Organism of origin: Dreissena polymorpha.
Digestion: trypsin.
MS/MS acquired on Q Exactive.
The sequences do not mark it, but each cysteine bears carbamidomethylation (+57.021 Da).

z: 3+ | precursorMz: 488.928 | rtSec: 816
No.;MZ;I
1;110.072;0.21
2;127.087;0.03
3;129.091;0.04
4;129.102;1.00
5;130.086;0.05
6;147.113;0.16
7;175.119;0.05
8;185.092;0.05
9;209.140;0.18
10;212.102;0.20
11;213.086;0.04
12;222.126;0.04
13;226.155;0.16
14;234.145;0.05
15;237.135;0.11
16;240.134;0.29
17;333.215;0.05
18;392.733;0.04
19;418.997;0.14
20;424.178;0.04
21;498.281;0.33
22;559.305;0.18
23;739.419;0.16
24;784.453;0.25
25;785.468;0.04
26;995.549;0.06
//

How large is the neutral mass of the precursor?
The calculation (m/z − 1.00728) × 3 returns 1463.762 Da.

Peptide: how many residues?
Length: 13 residues.

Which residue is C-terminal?
Lysine, written K.

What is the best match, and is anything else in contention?
- EKPDPNPKPEVSK - confident

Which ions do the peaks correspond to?
y1	147.113
y2	234.145
y3	333.215
y5	559.305
y7	784.453
y7++	392.733
y9	995.549
y9++	498.281
y1-H2O	129.102
y1-NH3	130.086
b2-H2O	240.134

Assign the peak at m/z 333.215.
m/z 333.215 is due to y3, that is, the last 3 residues (VSK), charge 1+.

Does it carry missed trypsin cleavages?
None.

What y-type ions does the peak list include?
y1, y2, y3, y5, y7 and y9.

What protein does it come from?
K Homology domain-containing protein (DPMN_093923, A0A9D4L6N8), residues 102 to 114.